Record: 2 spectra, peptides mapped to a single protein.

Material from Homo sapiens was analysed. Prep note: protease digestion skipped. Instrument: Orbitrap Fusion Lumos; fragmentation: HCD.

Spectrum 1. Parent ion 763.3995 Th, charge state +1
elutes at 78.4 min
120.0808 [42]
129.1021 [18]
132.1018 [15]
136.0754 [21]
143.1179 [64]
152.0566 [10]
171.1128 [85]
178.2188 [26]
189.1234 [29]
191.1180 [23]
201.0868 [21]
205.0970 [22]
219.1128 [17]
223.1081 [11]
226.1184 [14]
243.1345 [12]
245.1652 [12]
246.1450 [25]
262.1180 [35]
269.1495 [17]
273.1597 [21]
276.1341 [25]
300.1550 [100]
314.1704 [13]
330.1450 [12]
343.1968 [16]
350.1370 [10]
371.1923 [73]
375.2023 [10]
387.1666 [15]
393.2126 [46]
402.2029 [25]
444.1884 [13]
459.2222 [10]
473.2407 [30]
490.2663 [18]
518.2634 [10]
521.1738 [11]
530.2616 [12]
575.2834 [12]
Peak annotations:
- 300.1550: b3
- 171.1128: b2
- 371.1923: b4
- 143.1179: a2
- 393.2126: y4
- 120.0808: immonium F
- 262.1180: internal FGG
- 189.1234: y2
- 246.1450: y3
- 276.1341: internal AFG
- 191.1180: internal AF-CO
- 205.0970: internal FG
- 201.0868: internal EA
- 490.2663: a5
- 219.1128: internal AF
- 343.1968: a4
- 132.1018: y1
- 314.1704: internal LEA
- 575.2834: b6
- 243.1345: internal LE
- 518.2634: b5
- 375.2023: y4-H2O
Proposed sequence: GLEAFGGL
Conf.: secure, 99%

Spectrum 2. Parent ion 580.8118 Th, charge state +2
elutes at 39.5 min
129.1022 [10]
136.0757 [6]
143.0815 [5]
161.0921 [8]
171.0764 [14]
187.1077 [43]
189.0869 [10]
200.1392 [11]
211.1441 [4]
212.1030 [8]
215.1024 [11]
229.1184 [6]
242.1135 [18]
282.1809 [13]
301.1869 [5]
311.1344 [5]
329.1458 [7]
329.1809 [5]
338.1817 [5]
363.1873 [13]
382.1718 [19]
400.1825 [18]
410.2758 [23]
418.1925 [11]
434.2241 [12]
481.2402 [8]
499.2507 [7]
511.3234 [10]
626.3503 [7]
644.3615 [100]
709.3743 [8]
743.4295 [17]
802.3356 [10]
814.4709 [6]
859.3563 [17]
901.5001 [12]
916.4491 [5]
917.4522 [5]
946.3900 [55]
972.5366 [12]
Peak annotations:
- 644.3615: y6
- 410.2758: internal PLAK
- 400.1825: b5-H2O
- 242.1135: b3-H2O
- 743.4295: y7
- 171.0764: b2-H2O
- 282.1809: internal PLA
- 363.1873: y3
- 434.2241: y4
- 901.5001: y9
- 972.5366: y10
- 200.1392: internal AK
- 418.1925: b5
- 189.0869: b2
- 511.3234: internal PLAKT
- 161.0921: a2
- 329.1458: b4-H2O
- 499.2507: b6-H2O
- 626.3503: y6-H2O
- 814.4709: y8
- 329.1809: internal ASAV
- 301.1869: internal AKT
- 211.1441: internal PL
Proposed sequence: STASAVPLAKTD
Conf.: secure, 99%

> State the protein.
Hydroxymethylglutaryl-CoA synthase, mitochondrial (HMGCS2, P54868).

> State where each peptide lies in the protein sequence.
STASAVPLAKTD (37-48), GLEAFGGL (334-341).

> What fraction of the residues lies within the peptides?
20 of its 508 residues (4%).